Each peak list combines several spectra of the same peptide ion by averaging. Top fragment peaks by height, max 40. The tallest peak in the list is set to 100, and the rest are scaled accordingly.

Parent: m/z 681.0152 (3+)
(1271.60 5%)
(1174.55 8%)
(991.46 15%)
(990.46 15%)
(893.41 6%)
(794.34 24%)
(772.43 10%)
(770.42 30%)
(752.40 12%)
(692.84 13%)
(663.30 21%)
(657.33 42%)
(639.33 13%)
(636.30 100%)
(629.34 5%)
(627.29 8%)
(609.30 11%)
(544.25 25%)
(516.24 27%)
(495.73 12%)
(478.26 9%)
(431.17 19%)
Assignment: DLSDIIIPPSPVMFPEDR 0.99
Formula: C92H145N21O29S
Order not shown by the fragments: D1-D4, P9-S10, P15-R18
Labelled peaks: y_4 at 516.24; y_5 at 663.30; y_6 at 794.34; y_7 at 893.41; y_8 at 990.46; y_8++ at 495.73; y_10 at 1174.55; y_11 at 1271.60; y_11++ at 636.30; y_12++ at 692.84; b_4 at 431.17; b_5 at 544.25; b_6 at 657.33; b_7 at 770.42; y_11-H2O++ at 627.29; b_6-H2O at 639.33; b_7-H2O at 752.40; a_6 at 629.34; internal PPSPV at 478.26; internal PPSPVM at 609.30; y_8 M+1 at 991.46

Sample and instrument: The material is from Zea mays. The experiment used CID for fragmentation.